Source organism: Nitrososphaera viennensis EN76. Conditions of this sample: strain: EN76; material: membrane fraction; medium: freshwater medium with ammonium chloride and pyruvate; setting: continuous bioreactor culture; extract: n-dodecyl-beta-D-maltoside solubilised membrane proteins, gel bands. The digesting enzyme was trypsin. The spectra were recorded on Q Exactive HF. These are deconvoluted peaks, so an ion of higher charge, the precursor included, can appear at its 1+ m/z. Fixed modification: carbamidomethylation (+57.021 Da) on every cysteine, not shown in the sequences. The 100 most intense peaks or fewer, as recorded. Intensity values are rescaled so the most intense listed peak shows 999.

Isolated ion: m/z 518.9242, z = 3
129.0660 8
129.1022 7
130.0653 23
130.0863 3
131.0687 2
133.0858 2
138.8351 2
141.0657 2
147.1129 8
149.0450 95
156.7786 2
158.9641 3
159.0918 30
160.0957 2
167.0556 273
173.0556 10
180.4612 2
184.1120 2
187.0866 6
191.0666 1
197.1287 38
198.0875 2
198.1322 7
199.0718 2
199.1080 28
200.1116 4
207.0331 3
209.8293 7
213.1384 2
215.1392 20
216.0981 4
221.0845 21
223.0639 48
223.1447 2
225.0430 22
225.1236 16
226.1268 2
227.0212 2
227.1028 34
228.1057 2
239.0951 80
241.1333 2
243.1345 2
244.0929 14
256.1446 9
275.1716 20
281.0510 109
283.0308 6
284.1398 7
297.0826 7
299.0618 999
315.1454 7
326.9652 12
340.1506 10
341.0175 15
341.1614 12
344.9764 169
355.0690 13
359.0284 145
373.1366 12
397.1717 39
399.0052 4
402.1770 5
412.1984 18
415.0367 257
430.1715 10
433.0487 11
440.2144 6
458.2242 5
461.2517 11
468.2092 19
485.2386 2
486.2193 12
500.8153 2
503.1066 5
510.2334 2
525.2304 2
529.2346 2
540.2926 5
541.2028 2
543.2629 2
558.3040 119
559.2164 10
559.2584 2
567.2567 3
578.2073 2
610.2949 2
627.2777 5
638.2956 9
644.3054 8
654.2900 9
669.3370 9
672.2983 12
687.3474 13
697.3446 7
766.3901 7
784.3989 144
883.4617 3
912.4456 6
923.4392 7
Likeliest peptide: EIDGAWVPEPWGAK
Est. probability: 0.99
Mods: none | Elemental formula: C73H103N17O21 | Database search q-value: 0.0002 | Source protein: ABC uptake transporter, substrate-binding protein (NVIE_024150, A0A060HND3) | Location: 209-222 | Species: Nitrososphaera viennensis | Neutral mass: 1553.751 Da | Order not shown by the fragments: E1-I2, D3-A5, G12-A13
Matched peaks: 784.3989 is y7; 558.3040 is y5; 397.1717 is b4-H2O; 159.0918 is imm(W); 275.1716 is y3; 215.1392 is a2; 468.2092 is b5-H2O; 225.1236 is b2-H2O; 687.3474 is y6; 486.2193 is b5; 672.2983 is b6; 461.2517 is y4; 340.1506 is b3-H2O; 669.3370 is y6-H2O; 654.2900 is b6-H2O; 644.3054 is a6; 147.1129 is y1; 129.1022 is y1-H2O; 766.3901 is y7-H2O; 458.2242 is a5; 130.0863 is y1-NH3; 883.4617 is y8; 243.1345 is b2; 160.0957 is imm(W) isotope; 226.1268 is b2-H2O isotope